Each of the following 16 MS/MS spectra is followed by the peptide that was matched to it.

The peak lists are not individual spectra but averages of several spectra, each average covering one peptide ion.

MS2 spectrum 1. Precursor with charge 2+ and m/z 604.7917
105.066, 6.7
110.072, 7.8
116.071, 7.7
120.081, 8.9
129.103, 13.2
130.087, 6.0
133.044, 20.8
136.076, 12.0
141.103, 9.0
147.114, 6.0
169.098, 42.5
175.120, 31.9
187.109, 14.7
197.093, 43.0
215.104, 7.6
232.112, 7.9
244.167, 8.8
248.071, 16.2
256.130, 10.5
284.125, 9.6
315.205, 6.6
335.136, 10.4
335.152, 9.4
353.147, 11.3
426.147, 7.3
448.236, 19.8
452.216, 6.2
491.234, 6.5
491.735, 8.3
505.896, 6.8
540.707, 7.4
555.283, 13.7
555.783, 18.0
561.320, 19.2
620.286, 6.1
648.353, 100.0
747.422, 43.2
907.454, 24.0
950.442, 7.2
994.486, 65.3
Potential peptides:
- (ac)-TASC(cam)VSLLC(cam)R - 0.99
Modified residues: acetylation on the N-terminus, carbamidomethylation on C4 and carbamidomethylation on C9 | Elemental formula: C48H85N15O17S2 | Backbone bonds with an ion: 8 of 9
What each peak is: a1 (116.071), immonium C(cam) (133.044), y1 (175.120), a2 (187.109), b2-H2O (197.093), b2 (215.104), internal SC(cam) (248.071), b3-H2O (284.125), y2 (335.152), y3 (448.236), y4 (561.320), y5 (648.353), y6 (747.422), y7 (907.454), y8 (994.486)

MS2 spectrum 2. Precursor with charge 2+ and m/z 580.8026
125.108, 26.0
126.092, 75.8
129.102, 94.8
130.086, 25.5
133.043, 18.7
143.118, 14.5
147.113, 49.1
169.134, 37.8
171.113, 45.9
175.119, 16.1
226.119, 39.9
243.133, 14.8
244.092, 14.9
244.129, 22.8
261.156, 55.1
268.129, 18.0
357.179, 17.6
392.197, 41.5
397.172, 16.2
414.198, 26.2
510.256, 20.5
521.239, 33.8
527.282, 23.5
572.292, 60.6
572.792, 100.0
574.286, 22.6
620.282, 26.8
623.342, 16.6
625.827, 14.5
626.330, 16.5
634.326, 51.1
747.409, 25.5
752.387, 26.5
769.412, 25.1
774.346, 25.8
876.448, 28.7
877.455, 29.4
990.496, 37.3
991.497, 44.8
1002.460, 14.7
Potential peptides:
- (ac)-KNEILEMNK - 0.99
Modified residues: acetylation on the N-terminus | Elemental formula: C49H85N13O17S | Backbone bonds with an ion: 8 of 8 | Protein match: Keratin, type II cuticular Hb2 (KRT82, Q9NSB4) | Organism: Homo sapiens
What each peak is: y1-H2O (129.102), y1-NH3 (130.086), a1 (143.118), y1 (147.113), b1 (171.113), internal EI (243.133), internal NE (244.092), y2-NH3 (244.129), y2 (261.156), b2-NH3 (268.129), internal NEI (357.179), y3 (392.197), b3-NH3 (397.172), b3 (414.198), b4-NH3 (510.256), y4 (521.239), b4 (527.282), parent-NH3 2+ (572.292), b5-NH3 (623.342), y5 (634.326), y6 (747.409), b6-NH3 (752.387), b6 (769.412), y7 (876.448), y7 isotope (877.455), y8 (990.496), y8 isotope (991.497)

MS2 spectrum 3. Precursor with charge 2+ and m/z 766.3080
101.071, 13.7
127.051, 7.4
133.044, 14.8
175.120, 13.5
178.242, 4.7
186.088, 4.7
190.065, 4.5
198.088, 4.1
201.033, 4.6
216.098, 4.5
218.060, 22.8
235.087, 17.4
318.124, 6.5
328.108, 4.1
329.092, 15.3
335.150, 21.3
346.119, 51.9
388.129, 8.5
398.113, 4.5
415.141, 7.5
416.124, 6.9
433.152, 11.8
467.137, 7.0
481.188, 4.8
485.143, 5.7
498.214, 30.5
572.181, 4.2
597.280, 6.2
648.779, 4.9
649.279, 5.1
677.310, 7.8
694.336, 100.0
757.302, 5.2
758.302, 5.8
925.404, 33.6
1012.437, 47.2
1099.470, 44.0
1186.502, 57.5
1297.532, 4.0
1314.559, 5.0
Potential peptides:
- C(cam)GQSSSC(cam)APVYC(cam)R - 0.99
Modified residues: carbamidomethylation on C1, carbamidomethylation on C7 and carbamidomethylation on C12 | Elemental formula: C59H94N20O22S3 | Backbone bonds with an ion: 10 of 12
What each peak is: immonium Q (101.071), a1 (133.044), y1 (175.120), internal GQ (186.088), a2 (190.065), internal QS-H2O (198.088), internal QS (216.098), b2 (218.060), a3 (318.124), b3-H2O (328.108), b3-NH3 (329.092), y2 (335.150), b3 (346.119), b4-H2O (415.141), b4-NH3 (416.124), b4 (433.152), y3-NH3 (481.188), y3 (498.214), y4 (597.280), y11-H2O 2+ (648.779), y11-H2O 2+ isotope (649.279), y5-NH3 (677.310), y5 (694.336), parent-H2O 2+ (757.302), y7 (925.404), y8 (1012.437), y9 (1099.470), y10 (1186.502), y11-NH3 (1297.532), y11 (1314.559)

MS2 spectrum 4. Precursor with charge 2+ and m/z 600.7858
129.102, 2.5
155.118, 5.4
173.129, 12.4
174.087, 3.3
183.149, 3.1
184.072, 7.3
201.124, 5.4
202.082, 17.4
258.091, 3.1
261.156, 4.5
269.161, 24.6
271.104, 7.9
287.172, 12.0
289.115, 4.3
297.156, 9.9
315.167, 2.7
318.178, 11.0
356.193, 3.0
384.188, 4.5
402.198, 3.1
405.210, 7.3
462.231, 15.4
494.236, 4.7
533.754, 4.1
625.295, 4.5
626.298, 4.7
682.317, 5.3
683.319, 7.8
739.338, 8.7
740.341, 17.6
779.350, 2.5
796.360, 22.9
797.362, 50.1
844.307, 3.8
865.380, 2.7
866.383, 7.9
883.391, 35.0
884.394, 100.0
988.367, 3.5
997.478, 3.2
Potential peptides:
- (ac)-KYAGNYSGGNK - 0.98
Modified residues: acetylation on the N-terminus | Elemental formula: C52H77N15O18 | Backbone bonds with an ion: 6 of 10 | Protein match: Phospholipid-transporting ATPase ABCA1 (ABCA1, O95477) | Organism: Homo sapiens
What each peak is: y1-H2O (129.102), internal SGG-H2O (184.072), internal SGG (202.082), y2 (261.156), y3 (318.178), b3 (405.210), b4 (462.231), y6 (625.295), b6 (739.338), y8 (796.360), b8-H2O (865.380), b8 (883.391)

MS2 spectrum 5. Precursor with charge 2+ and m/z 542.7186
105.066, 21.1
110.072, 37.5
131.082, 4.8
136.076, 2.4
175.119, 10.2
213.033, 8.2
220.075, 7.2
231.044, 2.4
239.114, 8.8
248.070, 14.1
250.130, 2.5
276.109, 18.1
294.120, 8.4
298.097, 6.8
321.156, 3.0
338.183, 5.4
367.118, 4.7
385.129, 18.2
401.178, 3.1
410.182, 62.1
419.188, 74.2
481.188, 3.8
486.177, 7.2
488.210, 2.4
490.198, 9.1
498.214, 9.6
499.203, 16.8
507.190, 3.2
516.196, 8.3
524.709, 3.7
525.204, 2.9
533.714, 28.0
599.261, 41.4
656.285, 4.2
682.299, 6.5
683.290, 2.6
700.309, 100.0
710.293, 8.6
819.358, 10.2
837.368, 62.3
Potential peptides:
- SC(cam)HTTC(cam)YR - 0.99
Modified residues: carbamidomethylation on C2 and carbamidomethylation on C6 | Elemental formula: C42H65N15O15S2 | Backbone bonds with an ion: 7 of 7
What each peak is: immonium H (110.072), immonium Y (136.076), y1 (175.119), a2 (220.075), internal HT (239.114), b2 (248.070), internal C(cam)H (298.097), y2-NH3 (321.156), y2 (338.183), b3-H2O (367.118), b3 (385.129), y6-H2O 2+ (410.182), y6 2+ (419.188), y3-NH3 (481.188), b4 (486.177), y7-H2O 2+ (490.198), y3 (498.214), y7 2+ (499.203), parent-H2O 2+ (533.714), y4 (599.261), y5-H2O (682.299), y5 (700.309), y6-H2O (819.358), y6 (837.368)

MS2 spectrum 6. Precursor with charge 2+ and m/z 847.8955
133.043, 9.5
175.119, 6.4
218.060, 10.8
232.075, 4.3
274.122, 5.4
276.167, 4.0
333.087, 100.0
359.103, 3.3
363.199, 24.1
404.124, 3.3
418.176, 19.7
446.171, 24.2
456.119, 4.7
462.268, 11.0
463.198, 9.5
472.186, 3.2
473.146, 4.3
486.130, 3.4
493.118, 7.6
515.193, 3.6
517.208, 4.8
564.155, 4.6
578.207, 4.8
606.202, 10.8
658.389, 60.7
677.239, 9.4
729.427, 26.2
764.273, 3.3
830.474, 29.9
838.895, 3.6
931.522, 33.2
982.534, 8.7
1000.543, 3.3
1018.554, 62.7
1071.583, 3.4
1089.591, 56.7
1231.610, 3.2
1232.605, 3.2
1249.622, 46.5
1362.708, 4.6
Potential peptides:
- C(cam)GDLC(cam)ASTTAPVVSTR - 0.99
Modified residues: carbamidomethylation on C1 and carbamidomethylation on C5 | Elemental formula: C67H115N21O26S2 | Backbone bonds with an ion: 13 of 15 | Protein match: Keratin, type II cuticular Hb6 (KRT86, O43790) | Organism: Homo sapiens
What each peak is: a1 (133.043), y1 (175.119), b2 (218.060), internal C(cam)A (232.075), internal LC(cam) (274.122), y2 (276.167), b3 (333.087), y3 (363.199), a4 (418.176), b4 (446.171), y4 (462.268), a5 (578.207), b5 (606.202), y6 (658.389), b6 (677.239), y7 (729.427), b7 (764.273), y8 (830.474), parent-H2O 2+ (838.895), y9 (931.522), y10-H2O (1000.543), y10 (1018.554), y11-H2O (1071.583), y11 (1089.591), y12-H2O (1231.610), y12-NH3 (1232.605), y12 (1249.622), y13 (1362.708)

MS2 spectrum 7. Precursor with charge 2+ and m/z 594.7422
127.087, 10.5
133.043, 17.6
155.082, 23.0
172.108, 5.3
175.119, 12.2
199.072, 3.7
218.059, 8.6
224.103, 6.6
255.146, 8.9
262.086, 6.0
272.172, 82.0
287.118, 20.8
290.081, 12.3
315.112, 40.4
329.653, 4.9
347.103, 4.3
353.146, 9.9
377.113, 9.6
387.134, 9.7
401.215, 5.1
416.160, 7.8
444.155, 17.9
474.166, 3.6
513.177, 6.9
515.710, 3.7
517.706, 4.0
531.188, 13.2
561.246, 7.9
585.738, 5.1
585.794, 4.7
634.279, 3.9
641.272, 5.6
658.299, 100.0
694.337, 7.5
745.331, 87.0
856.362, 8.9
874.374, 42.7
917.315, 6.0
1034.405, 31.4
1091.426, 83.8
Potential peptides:
- PGC(cam)ESPC(cam)EPR - 0.99
Modified residues: carbamidomethylation on C3 and carbamidomethylation on C7 | Elemental formula: C46H73N15O18S2 | Backbone bonds with an ion: 9 of 9 | Protein match: Keratin-associated protein 3-1 (KRTAP3-1, Q9BYR8) | Organism: Homo sapiens
What each peak is: a2 (127.087), immonium C(cam) (133.043), b2 (155.082), y1 (175.119), internal GC(cam) (218.059), y2-NH3 (255.146), internal C(cam)E-CO (262.086), y2 (272.172), a3 (287.118), internal C(cam)E (290.081), b3 (315.112), y5 2+ (329.653), internal GC(cam)E (347.103), internal C(cam)ES (377.113), internal PC(cam)E (387.134), y3 (401.215), a4 (416.160), b4 (444.155), internal C(cam)ESP (474.166), b5-H2O (513.177), y8 2+ (517.706), b5 (531.188), y4 (561.246), parent-H2O 2+ (585.738), y5-NH3 (641.272), y5 (658.299), y6 (745.331), y7-H2O (856.362), y7 (874.374), b8 (917.315), y8 (1034.405), y9 (1091.426)

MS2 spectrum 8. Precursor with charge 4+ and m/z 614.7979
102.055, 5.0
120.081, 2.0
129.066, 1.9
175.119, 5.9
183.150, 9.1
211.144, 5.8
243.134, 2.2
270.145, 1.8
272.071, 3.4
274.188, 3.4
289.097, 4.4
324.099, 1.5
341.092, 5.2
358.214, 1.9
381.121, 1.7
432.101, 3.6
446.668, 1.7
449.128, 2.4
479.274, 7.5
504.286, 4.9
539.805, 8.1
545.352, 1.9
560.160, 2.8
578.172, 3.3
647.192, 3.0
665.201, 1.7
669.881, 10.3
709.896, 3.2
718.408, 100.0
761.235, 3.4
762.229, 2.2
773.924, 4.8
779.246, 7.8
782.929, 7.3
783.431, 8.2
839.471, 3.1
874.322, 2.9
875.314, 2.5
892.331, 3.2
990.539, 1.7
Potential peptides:
- EC(cam)C(cam)QSNLEPLFAGYIETLRR - 0.99
Modified residues: carbamidomethylation on C2 and carbamidomethylation on C3 | Elemental formula: C105H166N30O34S2 | Backbone bonds with an ion: 10 of 19 | Protein match: Keratin, type II cuticular Hb3 (KRT83, P78385) | Organism: Homo sapiens
What each peak is: a1 (102.055), immonium F (120.081), internal AG (129.066), y1 (175.119), internal PL-CO (183.150), internal PL (211.144), internal LE (243.134), b2-H2O (272.071), internal C(cam)Q (289.097), internal PLF (358.214), b3-H2O (432.101), internal C(cam)C(cam)Q (449.128), y12 3+ (479.274), y8 2+ (504.286), y9 2+ (539.805), y4 (545.352), b4-H2O (560.160), b4 (578.172), b5-H2O (647.192), b5 (665.201), y11 2+ (669.881), y12-NH3 2+ (709.896), y12 2+ (718.408), b6-H2O (761.235), b6-H2O isotope (762.229), y13-H2O 2+ (773.924), b6 (779.246), y13 2+ (782.929), y13 2+ isotope (783.431), y14 2+ (839.471), b7-H2O (874.322), b7-H2O isotope (875.314), b7 (892.331), y8-NH3 (990.539)

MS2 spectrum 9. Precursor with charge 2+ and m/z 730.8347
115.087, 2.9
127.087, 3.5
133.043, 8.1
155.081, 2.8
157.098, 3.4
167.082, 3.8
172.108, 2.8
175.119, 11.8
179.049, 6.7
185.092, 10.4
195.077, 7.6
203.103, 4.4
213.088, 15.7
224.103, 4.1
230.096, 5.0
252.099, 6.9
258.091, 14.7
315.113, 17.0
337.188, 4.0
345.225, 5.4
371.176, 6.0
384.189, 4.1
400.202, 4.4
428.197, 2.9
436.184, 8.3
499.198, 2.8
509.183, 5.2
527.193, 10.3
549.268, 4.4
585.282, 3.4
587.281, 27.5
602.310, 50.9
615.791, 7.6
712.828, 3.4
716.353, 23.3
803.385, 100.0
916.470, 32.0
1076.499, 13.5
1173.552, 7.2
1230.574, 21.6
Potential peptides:
- (ac)-STGPC(cam)ISNPC(cam)GLR - 0.99
Modified residues: acetylation on the N-terminus, carbamidomethylation on C5 and carbamidomethylation on C10 | Elemental formula: C58H97N19O21S2 | Backbone bonds with an ion: 9 of 12 | Protein match: Keratin, type I cuticular Ha3-I (KRT33A, O76009) | Organism: Homo sapiens
What each peak is: internal GP-CO (127.087), immonium C(cam) (133.043), internal GP (155.081), y1 (175.119), a2 (203.103), b2-H2O (213.088), internal PC(cam)-CO (230.096), internal PC(cam) (258.091), internal GPC(cam) (315.113), y3 (345.225), internal PC(cam)I (371.176), internal GPC(cam)I (428.197), b5-H2O (527.193), y5-NH3 (585.282), y10 2+ (587.281), y5 (602.310), y11 2+ (615.791), y6 (716.353), y7 (803.385), y8 (916.470), y9 (1076.499), y10 (1173.552), y11 (1230.574)

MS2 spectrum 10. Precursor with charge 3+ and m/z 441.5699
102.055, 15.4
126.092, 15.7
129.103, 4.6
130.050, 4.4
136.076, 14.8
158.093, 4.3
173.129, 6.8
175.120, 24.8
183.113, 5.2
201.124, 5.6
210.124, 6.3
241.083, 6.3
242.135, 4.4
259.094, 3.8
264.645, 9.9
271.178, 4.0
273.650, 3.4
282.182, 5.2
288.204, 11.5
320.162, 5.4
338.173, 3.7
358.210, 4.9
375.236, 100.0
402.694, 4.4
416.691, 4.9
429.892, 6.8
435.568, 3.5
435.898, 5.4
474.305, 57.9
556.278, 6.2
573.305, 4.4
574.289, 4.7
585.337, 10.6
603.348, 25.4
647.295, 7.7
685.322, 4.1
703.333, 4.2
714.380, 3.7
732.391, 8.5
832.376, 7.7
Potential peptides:
- (ac)-KKYEEEVSLR - 0.98
Modified residues: acetylation on the N-terminus | Elemental formula: C58H95N15O20 | Backbone bonds with an ion: 6 of 9
What each peak is: immonium E (102.055), immonium Y (136.076), y1-NH3 (158.093), internal SL-CO (173.129), y1 (175.120), internal SL-H2O (183.113), internal SL (201.124), internal EE-H2O (241.083), internal EE (259.094), y2-NH3 (271.178), b2-NH3 (282.182), y2 (288.204), y3-NH3 (358.210), y3 (375.236), b6-NH3 2+ (416.691), parent-H2O 3+ (435.568), parent-NH3 3+ (435.898), y4 (474.305), b4-H2O (573.305), b4-NH3 (574.289), y5-H2O (585.337), y5 (603.348), b5-NH3 (703.333), y6-H2O (714.380), y6 (732.391), b6-NH3 (832.376)

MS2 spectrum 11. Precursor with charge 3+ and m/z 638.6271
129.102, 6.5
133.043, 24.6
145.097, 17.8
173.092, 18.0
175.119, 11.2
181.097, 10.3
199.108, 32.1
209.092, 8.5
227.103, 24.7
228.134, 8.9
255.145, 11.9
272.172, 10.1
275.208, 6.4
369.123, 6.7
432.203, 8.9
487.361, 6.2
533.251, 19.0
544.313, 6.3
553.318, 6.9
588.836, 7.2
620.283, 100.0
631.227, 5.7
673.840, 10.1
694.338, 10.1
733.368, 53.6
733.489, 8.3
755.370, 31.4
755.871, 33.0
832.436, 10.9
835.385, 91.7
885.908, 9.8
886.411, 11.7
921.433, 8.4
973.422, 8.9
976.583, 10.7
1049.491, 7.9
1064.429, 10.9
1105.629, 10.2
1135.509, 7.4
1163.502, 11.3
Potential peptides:
- (ac)-TTC(cam)YRPTC(cam)VISTC(cam)PR - 0.99
Modified residues: acetylation on the N-terminus, carbamidomethylation on C3, carbamidomethylation on C8 and carbamidomethylation on C13 | Elemental formula: C78H128N24O26S3 | Backbone bonds with an ion: 11 of 14
What each peak is: immonium C(cam) (133.043), y1 (175.119), internal PT-H2O (181.097), internal PT (199.108), b2-H2O (227.103), y2-NH3 (255.145), y2 (272.172), y3 (432.203), y4 (533.251), y5 (620.283), y11 2+ (673.840), y6 (733.368), y12 2+ (755.370), y12 2+ isotope (755.871), y7 (832.436), y13 2+ (835.385), y14 2+ (885.908), y14 2+ isotope (886.411), b8-H2O (1064.429), b9-H2O (1163.502)

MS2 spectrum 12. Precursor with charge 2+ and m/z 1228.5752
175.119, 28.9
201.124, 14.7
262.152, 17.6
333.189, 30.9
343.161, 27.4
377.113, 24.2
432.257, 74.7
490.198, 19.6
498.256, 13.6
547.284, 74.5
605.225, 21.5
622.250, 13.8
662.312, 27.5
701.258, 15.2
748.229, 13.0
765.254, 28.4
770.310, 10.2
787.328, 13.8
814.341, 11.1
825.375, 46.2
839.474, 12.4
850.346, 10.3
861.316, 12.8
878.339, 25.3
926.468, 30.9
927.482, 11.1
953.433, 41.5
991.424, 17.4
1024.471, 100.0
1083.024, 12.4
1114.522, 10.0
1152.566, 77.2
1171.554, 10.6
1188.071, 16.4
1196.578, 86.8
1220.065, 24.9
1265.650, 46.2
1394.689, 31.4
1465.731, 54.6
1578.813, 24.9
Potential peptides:
- DLNM(ox)DC(cam)IIAEIKAQYDDVASR - 0.99
Modified residues: oxidation on M4 and carbamidomethylation on C6 | Elemental formula: C102H166N28O38S2 | Backbone bonds with an ion: 19 of 20 | Protein match: Keratin, type II cuticular Hb5 (KRT85, P78386) | Organism: Homo sapiens
What each peak is: y1 (175.119), a2 (201.124), y2 (262.152), y3 (333.189), b3 (343.161), internal NM(ox)D (377.113), y4 (432.257), b4 (490.198), y5 (547.284), b5 (605.225), y6 (662.312), b6-CH4SO (701.258), b6-NH3 (748.229), b6 (765.254), b7-CH4SO (814.341), y7 (825.375), a7 (850.346), b7-NH3 (861.316), b7 (878.339), y16 2+ (926.468), y8 (953.433), b8 (991.424), y9 (1024.471), y19 2+ (1114.522), y10 (1152.566), parent-CH4SO 2+ (1196.578), parent-NH3 2+ (1220.065), y11 (1265.650), y12 (1394.689), y13 (1465.731), y14 (1578.813)

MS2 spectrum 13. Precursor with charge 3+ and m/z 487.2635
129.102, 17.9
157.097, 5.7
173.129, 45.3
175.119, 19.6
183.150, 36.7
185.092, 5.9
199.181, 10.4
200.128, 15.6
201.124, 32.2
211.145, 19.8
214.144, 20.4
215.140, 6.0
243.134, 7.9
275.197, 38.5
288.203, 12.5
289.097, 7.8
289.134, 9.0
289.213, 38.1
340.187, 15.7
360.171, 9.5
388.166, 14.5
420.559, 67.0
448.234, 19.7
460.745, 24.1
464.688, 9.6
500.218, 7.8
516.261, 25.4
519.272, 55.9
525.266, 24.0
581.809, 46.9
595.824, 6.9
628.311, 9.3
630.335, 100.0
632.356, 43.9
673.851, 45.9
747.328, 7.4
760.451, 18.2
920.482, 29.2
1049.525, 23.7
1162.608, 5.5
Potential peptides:
- ISPLEC(cam)KLAC(cam)LR - 0.99
Modified residues: carbamidomethylation on C6 and carbamidomethylation on C10 | Elemental formula: C62H110N18O18S2 | Backbone bonds with an ion: 11 of 11 | Protein match: Calcium homeostasis modulator protein 4 (CALHM4, Q5JW98) | Organism: Homo sapiens
What each peak is: internal SP-CO (157.097), a2 (173.129), y1 (175.119), internal PL-CO (183.150), internal SP (185.092), b2 (201.124), internal PL (211.145), internal LE-CO (215.140), internal LE (243.134), y2 (288.203), internal C(cam)K (289.134), internal PLE (340.187), y10 3+ (420.559), y3 (448.234), y7 2+ (460.745), internal PLEC(cam) (500.218), y8-H2O 2+ (516.261), y4 (519.272), y8 2+ (525.266), y9 2+ (581.809), internal PLEC(cam)K (628.311), y10 2+ (630.335), y5 (632.356), y11 2+ (673.851), y6 (760.451), y7 (920.482), y8 (1049.525), y9 (1162.608)

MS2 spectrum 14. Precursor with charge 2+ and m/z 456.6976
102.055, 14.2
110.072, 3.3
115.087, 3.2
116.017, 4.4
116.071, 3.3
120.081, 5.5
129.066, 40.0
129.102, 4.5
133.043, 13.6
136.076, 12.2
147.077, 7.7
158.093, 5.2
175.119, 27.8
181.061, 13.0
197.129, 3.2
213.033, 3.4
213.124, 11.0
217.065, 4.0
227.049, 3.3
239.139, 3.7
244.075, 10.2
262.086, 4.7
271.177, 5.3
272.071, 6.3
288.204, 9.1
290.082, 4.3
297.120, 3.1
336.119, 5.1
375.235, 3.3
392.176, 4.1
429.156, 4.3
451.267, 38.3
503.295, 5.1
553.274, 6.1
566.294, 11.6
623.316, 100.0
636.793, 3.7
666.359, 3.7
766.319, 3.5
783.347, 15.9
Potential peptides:
- (ac)-SC(cam)GDYLR - 0.99
Modified residues: acetylation on the N-terminus and carbamidomethylation on C2 | Elemental formula: C37H57N11O14S | Backbone bonds with an ion: 6 of 6 | Protein match: Keratin-associated protein 13-2 (KRTAP13-2, Q52LG2) | Organism: Homo sapiens
What each peak is: a1 (102.055), immonium C(cam) (133.043), immonium Y (136.076), y1-NH3 (158.093), y1 (175.119), a2 (262.086), y2-NH3 (271.177), b2-H2O (272.071), y2 (288.204), b2 (290.082), internal GDY (336.119), y6 2+ (392.176), y3 (451.267), y4 (566.294), y5 (623.316), y6-NH3 (766.319), y6 (783.347)

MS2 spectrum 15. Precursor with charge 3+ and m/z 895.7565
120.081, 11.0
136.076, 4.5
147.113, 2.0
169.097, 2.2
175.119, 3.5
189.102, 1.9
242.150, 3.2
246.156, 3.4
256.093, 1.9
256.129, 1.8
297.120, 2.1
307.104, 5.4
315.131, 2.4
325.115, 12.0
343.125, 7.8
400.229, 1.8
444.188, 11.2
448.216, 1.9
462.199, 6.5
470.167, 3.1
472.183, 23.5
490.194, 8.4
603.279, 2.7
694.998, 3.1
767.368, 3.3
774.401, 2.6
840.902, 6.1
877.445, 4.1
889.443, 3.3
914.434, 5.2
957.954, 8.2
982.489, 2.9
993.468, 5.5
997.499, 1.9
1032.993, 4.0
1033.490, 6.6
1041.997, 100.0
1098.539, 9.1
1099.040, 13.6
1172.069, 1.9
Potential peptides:
- Q(pyro)GSSFLPASFFSSSC(cam)LPVSC(cam)RPQR - 0.90
Modified residues: cyclisation to pyroglutamate on Q1, carbamidomethylation on C15 and carbamidomethylation on C20 | Elemental formula: C117H177N33O36S2 | Backbone bonds with an ion: 11 of 23 | Protein match: Keratin-associated protein 26-1 (KRTAP26-1, Q6PEX3) | Organism: Homo sapiens
What each peak is: immonium F (120.081), internal PA (169.097), y1 (175.119), b3 (256.093), internal PAS (256.129), a4 (315.131), b4-H2O (325.115), b4 (343.125), y3 (400.229), internal PVSC(cam) (444.188), a5 (462.199), b5-H2O (472.183), b5 (490.194), b6 (603.279), y13 2+ (767.368), y14 2+ (840.902), y15 2+ (914.434), y16 2+ (957.954), y8-NH3 (982.489), y17 2+ (993.468), y18-H2O 2+ (1032.993), y18-NH3 2+ (1033.490), y18 2+ (1041.997), y19 2+ (1098.539), y19 2+ isotope (1099.040), y20 2+ (1172.069)

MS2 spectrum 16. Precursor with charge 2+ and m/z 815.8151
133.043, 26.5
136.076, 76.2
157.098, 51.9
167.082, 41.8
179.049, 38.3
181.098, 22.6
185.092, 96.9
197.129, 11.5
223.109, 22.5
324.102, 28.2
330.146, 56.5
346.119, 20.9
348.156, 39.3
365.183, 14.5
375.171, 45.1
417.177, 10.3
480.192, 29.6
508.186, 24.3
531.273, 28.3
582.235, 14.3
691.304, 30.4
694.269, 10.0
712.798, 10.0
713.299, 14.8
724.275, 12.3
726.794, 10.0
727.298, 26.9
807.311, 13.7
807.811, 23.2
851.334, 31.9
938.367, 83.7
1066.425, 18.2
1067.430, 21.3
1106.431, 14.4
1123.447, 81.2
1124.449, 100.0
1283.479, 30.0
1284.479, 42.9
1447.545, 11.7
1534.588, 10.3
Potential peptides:
- PSYC(cam)GQSC(cam)C(cam)RPVC(cam) - 0.99
Modified residues: carbamidomethylation on C4, carbamidomethylation on C8, carbamidomethylation on C9 and carbamidomethylation on C13 | Elemental formula: C63H99N21O22S4 | Backbone bonds with an ion: 10 of 12
What each peak is: immonium C(cam) (133.043), immonium Y (136.076), a2 (157.098), b2-H2O (167.082), y1 (179.049), b2 (185.092), internal PV (197.129), internal YC(cam) (324.102), b3-H2O (330.146), internal C(cam)GQ (346.119), b3 (348.156), y3 (375.171), a4 (480.192), b4 (508.186), y4 (531.273), y5 (691.304), b12 2+ (726.794), parent-NH3 2+ (807.311), parent-NH3 2+ isotope (807.811), y6 (851.334), y7 (938.367), y8 (1066.425), y8 isotope (1067.430), y9-NH3 (1106.431), y9 (1123.447), y9 isotope (1124.449), y10 (1283.479), y10 isotope (1284.479)

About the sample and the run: The sample is from Homo sapiens. Fragmentation type: HCD.